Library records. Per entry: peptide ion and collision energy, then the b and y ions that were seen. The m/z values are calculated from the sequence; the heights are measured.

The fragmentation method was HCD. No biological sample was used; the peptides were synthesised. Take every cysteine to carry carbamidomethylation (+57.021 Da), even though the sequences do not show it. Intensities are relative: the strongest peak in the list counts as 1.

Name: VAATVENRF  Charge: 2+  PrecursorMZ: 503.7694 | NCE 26
171.11|0.75 = b2
242.15|0.24 = b3
322.19|0.01 = y2
332.67|0.05 = y5++
343.20|0.17 = b4
383.20|0.07 = y6++
418.72|0.14 = y7++
421.23|0.03 = b8++
436.23|0.15 = y3
442.27|0.05 = b5
454.24|0.04 = y8++
565.27|0.56 = y4
664.34|0.51 = y5
765.39|0.59 = y6
836.43|1.00 = y7
907.46|0.31 = y8

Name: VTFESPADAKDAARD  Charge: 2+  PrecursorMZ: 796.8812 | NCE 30
201.12|0.14 = b2
432.22|0.22 = y4
477.23|0.10 = b4
515.25|0.38 = y10++
547.25|0.15 = y5
558.77|0.48 = y11++
564.27|0.09 = b5
623.29|0.08 = y12++
675.34|0.09 = y6
696.82|0.63 = y13++
730.36|0.05 = b14++
746.38|0.29 = y7
747.35|0.31 = y14++
861.41|0.08 = y8
932.44|0.06 = y9
1029.50|1.00 = y10
1116.53|0.51 = y11
1245.57|0.19 = y12
1392.64|0.11 = y13